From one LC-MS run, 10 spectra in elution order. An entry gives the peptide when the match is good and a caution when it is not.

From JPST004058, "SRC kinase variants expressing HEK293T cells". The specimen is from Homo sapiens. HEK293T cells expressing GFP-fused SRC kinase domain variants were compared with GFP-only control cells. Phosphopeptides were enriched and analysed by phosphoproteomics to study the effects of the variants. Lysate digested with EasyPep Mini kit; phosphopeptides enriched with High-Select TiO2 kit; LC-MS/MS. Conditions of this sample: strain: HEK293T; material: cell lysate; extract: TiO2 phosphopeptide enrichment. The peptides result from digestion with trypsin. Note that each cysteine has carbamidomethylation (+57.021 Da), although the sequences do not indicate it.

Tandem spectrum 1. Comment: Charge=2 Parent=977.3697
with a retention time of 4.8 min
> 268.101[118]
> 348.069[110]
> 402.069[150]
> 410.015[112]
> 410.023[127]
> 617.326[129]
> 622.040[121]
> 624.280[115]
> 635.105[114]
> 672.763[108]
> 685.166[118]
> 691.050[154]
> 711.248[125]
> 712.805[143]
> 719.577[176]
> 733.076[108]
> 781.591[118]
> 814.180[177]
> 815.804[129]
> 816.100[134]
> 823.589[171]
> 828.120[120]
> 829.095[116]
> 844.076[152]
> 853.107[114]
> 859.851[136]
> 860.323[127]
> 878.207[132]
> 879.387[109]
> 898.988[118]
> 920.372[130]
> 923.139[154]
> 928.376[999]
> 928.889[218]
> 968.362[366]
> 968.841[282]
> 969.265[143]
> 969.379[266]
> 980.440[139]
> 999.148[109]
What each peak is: 928.376 = parent-H3PO4 2+, 968.362 = parent-H2O 2+, 968.841 = parent-NH3 2+, 711.248 = b7-H3PO4, 624.280 = y6
Top hit: RGSS[Phospho]SSS[Phospho]PEHSASSDSTK - less likely, 5% or RGS[Phospho]SSSS[Phospho]PEHSASSDSTK - less likely, 5% or RGSSS[Phospho]SS[Phospho]PEHSASSDSTK - less likely, 5% or RGSSSS[Phospho]S[Phospho]PEHSASSDSTK - less likely, 5%
The peaks do not settle the modification site.

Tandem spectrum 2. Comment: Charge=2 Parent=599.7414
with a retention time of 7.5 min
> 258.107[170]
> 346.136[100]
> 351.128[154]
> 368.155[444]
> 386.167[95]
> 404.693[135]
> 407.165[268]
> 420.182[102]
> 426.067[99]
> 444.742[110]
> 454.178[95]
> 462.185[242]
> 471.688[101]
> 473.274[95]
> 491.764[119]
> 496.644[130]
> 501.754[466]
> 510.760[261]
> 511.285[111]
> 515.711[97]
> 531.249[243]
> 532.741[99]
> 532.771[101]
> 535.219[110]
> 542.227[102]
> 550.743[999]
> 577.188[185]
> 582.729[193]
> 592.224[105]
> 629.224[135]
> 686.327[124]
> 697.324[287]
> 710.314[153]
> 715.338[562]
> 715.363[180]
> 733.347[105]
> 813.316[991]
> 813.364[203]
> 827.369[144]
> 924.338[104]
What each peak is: 550.743 = parent-H3PO4 2+, 813.316 = y7, 715.338 = y7-H3PO4, 368.155 = b3-H2O, 407.165 = y7 2+, 531.249 = y5-H3PO4, 462.185 = y8-H2O 2+, 258.107 = b2, 710.314 = b7-H2O, 629.224 = y5, 535.219 = y9 2+, 924.338 = y8-NH3, 386.167 = b3
Top hit: EQQPSSAS[Phospho]ER - about even, 55% or EQQPSS[Phospho]ASER - less likely, 30%
The peaks do not settle the modification site.
Source protein: Nucleoprotein TPR (TPR, P12270)

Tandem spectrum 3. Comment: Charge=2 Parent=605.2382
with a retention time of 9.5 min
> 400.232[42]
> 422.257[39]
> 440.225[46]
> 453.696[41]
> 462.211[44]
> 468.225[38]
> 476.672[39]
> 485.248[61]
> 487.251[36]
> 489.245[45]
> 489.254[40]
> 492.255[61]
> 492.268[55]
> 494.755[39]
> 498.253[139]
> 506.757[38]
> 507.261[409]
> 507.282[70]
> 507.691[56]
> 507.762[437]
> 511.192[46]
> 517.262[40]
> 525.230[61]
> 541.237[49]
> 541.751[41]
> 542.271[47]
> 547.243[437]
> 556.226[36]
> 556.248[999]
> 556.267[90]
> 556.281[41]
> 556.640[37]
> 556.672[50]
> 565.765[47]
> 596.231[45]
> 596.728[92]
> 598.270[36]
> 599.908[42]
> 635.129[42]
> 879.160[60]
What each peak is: 556.248 = parent-H3PO4 2+, 596.728 = parent-NH3 2+, 511.192 = y7 2+, 596.231 = parent-H2O 2+, 462.211 = y7-H3PO4 2+
Top hit: TSS[Phospho]RES[Phospho]LNR - about even, 40% or TS[Phospho]SRES[Phospho]LNR - less likely, 5% or T[Phospho]SSRES[Phospho]LNR - less likely, 5%
The peaks do not settle the modification site.

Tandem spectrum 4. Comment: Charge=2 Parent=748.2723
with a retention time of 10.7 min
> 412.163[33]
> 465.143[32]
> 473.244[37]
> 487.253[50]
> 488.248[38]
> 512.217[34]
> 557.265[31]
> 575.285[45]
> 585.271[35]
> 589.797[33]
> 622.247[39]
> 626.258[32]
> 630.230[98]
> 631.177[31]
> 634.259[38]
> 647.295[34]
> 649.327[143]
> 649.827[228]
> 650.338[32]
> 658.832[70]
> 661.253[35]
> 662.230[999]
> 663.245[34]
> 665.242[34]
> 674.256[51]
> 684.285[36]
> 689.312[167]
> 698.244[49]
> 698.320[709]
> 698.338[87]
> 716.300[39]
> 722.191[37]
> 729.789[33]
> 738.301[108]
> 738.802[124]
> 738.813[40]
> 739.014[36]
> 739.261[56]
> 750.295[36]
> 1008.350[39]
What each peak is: 662.230 = y11 2+, 630.230 = y11-CH4SO 2+, 739.261 = parent-H2O 2+
Top hit: TAPGM[Oxidation]GDQS[Phospho]GCYR - about even, 40% or TAPGM[Oxidation]GDQSGCY[Phospho]R - less likely, 20%
The peaks do not settle the modification site.

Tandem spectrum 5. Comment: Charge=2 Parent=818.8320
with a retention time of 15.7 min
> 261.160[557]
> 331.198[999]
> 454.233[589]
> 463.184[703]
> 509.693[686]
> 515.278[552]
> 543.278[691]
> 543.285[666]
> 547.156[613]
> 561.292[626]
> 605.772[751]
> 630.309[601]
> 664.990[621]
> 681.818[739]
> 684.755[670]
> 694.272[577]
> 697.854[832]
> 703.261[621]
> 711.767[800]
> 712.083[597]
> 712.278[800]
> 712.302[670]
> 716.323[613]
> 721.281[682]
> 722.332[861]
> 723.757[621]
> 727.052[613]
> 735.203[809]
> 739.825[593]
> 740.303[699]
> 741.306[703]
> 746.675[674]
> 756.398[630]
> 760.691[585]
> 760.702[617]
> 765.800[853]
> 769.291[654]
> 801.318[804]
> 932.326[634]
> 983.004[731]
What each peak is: 543.278 = b6-H2O, 932.326 = y8, 561.292 = b6, 630.309 = b7-H2O
Top hit: ASTTSLSGSDS[Phospho]ETEGK - less likely, 20% or ASTTS[Phospho]LSGSDSETEGK - less likely, 15% or ASTTSLSGSDSET[Phospho]EGK - less likely, 5% or ASTTSLSGS[Phospho]DSETEGK - less likely, 5%
The peaks do not settle the modification site.

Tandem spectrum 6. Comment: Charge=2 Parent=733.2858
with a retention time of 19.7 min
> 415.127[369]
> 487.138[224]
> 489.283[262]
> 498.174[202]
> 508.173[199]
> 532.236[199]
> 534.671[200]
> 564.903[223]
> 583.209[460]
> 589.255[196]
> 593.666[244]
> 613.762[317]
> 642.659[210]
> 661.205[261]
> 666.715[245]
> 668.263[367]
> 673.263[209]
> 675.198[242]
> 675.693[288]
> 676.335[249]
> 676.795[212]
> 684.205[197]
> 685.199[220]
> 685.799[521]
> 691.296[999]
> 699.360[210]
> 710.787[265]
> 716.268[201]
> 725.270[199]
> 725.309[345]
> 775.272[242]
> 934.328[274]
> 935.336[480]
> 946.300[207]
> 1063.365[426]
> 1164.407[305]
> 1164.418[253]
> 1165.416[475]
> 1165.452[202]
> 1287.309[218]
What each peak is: 691.296 = y5, 1063.365 = y7, 934.328 = y6, 1164.418 = y8, 775.272 = b6, 532.236 = b5
Top hit: MGITEY[Phospho]NNQCR - highly likely, 90%
Mods: phosphorylation on Y6 | Molecular formula: C55H89N18O23PS2 | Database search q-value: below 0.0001 | Source protein: Isoleucine--tRNA ligase, cytoplasmic (IARS1, P41252) | Residues the ladder does not order: M1-I3, N7-R11

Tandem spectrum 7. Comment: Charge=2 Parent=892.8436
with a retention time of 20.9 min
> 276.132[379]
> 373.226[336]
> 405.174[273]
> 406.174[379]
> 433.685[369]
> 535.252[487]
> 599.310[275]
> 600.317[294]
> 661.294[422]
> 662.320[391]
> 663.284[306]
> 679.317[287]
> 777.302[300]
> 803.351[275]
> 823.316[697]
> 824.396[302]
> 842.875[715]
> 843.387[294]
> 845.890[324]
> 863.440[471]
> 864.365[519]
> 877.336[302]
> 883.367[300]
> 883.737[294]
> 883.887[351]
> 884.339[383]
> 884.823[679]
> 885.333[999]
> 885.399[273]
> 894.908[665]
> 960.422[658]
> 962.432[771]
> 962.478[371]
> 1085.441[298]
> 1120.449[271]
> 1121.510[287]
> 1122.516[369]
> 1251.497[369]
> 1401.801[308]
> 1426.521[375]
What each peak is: 535.252 = y4, 661.294 = b6, 884.339 = parent-NH3 2+
Top hit: KTENGMY[Phospho]ACDLCDK - about even, 60%

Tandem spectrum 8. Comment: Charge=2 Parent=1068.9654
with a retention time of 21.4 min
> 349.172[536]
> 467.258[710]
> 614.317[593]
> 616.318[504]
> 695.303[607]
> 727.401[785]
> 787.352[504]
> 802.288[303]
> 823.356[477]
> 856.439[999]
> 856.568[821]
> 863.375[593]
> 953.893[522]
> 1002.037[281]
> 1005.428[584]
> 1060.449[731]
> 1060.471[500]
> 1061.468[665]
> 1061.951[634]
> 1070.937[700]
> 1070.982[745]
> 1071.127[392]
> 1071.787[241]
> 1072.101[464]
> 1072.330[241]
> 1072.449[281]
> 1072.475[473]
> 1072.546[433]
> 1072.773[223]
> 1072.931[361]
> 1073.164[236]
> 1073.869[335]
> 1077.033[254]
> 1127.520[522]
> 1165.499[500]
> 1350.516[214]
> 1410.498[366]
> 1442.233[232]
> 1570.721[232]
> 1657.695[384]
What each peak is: 856.439 = b7, 727.401 = b6, 1060.449 = parent-NH3 2+, 467.258 = b4-H2O, 695.303 = y6, 614.317 = b5, 1005.428 = b8-H2O, 349.172 = y3, 823.356 = y7, 1657.695 = b13, 1410.498 = y11
Top hit: KINEELES[Phospho]QYQQSMDSK - highly likely, 90%
Mods: phosphorylation on S8 | Molecular formula: C85H138N23O37PS | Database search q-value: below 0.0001 | Source protein: Small acidic protein (SMAP, O00193) | Residues the ladder does not order: K1-E5, S8-Y10, Q12-S13, D15-K17

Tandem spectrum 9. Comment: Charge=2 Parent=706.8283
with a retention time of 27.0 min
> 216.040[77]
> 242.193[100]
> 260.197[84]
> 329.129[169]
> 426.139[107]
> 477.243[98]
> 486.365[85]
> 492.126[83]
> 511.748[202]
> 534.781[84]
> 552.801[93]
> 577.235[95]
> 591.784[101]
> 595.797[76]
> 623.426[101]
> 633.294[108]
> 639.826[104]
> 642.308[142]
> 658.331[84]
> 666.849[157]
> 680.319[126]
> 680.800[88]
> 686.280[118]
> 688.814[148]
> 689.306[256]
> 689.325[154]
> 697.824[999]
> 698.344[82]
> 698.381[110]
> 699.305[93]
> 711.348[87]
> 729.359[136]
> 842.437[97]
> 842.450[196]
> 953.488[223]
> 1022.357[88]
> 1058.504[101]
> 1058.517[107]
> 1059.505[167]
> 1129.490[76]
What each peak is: 697.824 = parent-H2O 2+, 953.488 = y7, 642.308 = y10 2+, 633.294 = y10-H2O 2+, 591.784 = y9 2+, 623.426 = y5, 477.243 = y7 2+, 577.235 = b9 2+, 1022.357 = b8-H2O, 486.365 = y4, 260.197 = y2
Top hit: ETNDSY[Phospho]HIILK - highly likely, 90% or ETNDS[Phospho]YHIILK - less likely, 5%
The peaks do not settle the modification site.
Mods: phosphorylation on Y6 | Molecular formula: C59H94N15O23P | Source protein: Alpha-globin transcription factor CP2 (TFCP2, Q12800) | Residues the ladder does not order: N3-D4, S5-Y6, L10-K11

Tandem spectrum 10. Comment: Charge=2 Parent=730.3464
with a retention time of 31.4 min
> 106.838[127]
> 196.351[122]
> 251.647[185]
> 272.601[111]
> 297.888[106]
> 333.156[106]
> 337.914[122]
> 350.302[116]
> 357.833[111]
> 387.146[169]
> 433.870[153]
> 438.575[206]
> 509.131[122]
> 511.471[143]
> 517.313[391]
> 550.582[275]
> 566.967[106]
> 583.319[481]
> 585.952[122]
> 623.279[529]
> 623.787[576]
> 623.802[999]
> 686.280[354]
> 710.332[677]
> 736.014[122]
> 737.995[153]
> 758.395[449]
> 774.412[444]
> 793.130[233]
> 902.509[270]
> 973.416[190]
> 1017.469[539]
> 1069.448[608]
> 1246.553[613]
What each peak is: 623.279 = y10 2+, 774.412 = y7, 517.313 = y5, 686.280 = b5
Top hit: TLVEY[Phospho]QELTGAR - highly likely, 90%
Mods: phosphorylation on Y5 | Molecular formula: C60H99N16O24P | Residues the ladder does not order: T1-L2, V3-Y5, Q6-E7, L8-R12